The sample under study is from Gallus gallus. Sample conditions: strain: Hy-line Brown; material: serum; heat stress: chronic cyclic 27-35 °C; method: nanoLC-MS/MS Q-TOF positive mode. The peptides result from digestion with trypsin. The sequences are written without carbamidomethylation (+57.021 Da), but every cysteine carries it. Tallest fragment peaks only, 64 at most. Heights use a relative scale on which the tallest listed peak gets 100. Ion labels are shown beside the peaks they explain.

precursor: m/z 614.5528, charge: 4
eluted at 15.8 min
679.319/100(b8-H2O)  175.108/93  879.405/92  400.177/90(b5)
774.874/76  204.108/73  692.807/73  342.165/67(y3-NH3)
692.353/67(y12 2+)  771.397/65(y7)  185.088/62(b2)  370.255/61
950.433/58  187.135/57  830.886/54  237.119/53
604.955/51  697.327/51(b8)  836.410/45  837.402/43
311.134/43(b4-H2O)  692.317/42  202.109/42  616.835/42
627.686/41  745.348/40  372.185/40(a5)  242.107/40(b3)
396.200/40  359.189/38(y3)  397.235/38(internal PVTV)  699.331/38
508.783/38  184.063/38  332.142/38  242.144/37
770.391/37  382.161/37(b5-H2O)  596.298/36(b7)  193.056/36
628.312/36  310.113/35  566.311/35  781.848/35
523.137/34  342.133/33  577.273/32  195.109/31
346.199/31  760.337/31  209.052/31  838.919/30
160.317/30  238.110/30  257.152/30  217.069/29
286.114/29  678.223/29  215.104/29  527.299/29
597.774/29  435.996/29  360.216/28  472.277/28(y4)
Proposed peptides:
1. SPGSAPVTVIYNNNNRPSDIPSR (highly likely, 90%)
Modifications: none; Molecular formula: C104H167N33O36; Theoretical neutral mass: 2454.2251 Da; Precursor error: -17.5 ppm; Matched intensity: 28%; Bonds covered: 9 of 22; Organism: Gallus gallus; Measured neutral mass: 2454.182 Da